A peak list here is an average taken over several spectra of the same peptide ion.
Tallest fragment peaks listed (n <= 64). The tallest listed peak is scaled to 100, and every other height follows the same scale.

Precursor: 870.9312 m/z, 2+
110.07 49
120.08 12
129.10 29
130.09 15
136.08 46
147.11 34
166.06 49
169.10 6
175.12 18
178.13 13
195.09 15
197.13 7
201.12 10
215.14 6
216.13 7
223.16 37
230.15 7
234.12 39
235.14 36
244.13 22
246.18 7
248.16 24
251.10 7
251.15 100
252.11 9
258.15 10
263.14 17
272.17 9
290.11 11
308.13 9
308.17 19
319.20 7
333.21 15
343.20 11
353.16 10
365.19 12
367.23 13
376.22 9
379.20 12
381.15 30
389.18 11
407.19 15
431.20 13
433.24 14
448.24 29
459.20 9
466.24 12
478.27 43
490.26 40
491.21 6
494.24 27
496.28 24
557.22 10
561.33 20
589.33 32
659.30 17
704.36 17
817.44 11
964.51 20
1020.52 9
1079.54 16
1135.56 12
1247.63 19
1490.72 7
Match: LHGGEPAN(deam)FLDVGGGATK
Certainty: confident
Mods: deamidation on N8; Formula: C76H117N21O26; Backbone bonds with an ion: 15 of 17
Ion assignments: y(1) at 147.11; y(2) at 248.16; y(3) at 319.20; y(4) at 376.22; y(5) at 433.24; y(6) at 490.26; y(7) at 589.33; y(8) at 704.36; y(9) at 817.44; y(10) at 964.51; y(11) at 1079.54; y(13) at 1247.63; y(16) at 1490.72; b(2) at 251.15; b(3) at 308.17; b(4) at 365.19; b(5) at 494.24; y(1)-18 at 129.10; y(1)-17 at 130.09; y(2)-18 at 230.15; a(2) at 223.16; a(5) at 466.24; int. PA at 169.10; int. HG at 195.09; int. HGG at 252.11; int. HGGE at 381.15; int. PAN(deam)F at 431.20; int. N(deam)FLD at 491.21; int. PAN(deam)FLD at 659.30; immonium H at 110.07; immonium F at 120.08

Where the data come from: The sample analysed here came from Escherichia coli. The peptide ions were fragmented by HCD.